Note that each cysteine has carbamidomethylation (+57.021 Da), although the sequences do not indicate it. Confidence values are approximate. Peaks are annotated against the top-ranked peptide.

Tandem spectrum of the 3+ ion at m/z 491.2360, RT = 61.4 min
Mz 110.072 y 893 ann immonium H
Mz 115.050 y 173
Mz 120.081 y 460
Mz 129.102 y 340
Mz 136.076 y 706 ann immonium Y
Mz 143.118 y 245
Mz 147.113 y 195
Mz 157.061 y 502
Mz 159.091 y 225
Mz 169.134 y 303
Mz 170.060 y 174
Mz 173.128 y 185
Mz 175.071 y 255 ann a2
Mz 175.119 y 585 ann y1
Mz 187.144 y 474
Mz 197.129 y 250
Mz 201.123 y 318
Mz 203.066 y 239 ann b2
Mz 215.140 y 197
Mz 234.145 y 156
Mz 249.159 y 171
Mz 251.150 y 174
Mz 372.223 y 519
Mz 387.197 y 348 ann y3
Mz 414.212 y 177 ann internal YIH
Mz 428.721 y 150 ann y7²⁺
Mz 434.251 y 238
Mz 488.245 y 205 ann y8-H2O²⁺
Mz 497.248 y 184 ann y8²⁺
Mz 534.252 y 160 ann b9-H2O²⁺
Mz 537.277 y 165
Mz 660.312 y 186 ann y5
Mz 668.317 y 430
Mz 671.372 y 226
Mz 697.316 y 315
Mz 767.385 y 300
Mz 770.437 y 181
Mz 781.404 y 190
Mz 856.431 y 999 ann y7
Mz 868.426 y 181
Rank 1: SDYIHPVCLPDR
Confidence: very high
Molecular formula: C64H98N18O20S
Precursor mass error: -4.3 ppm
Bonds covered: 6 of 11
From protein: Prothrombin (F2, P00734)
Protein positions: 475-486
Specificity: one end was not made by the enzyme

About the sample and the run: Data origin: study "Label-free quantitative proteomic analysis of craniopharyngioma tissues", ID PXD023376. The origin of the sample is Homo sapiens. Frozen tumor tissue digested with trypsin; label-free nanoLC-MS/MS on Ultimate 3000 RSLC with EASY-Spray C18 50 cm column coupled to Q Exactive Plus, data-dependent top-15 HCD acquisition. Recorded for this sample: material: tumor tissue; clinical group: adamantinomatous craniopharyngioma. Protein digestion was performed with trypsin. Setup: Q Exactive Plus, HCD.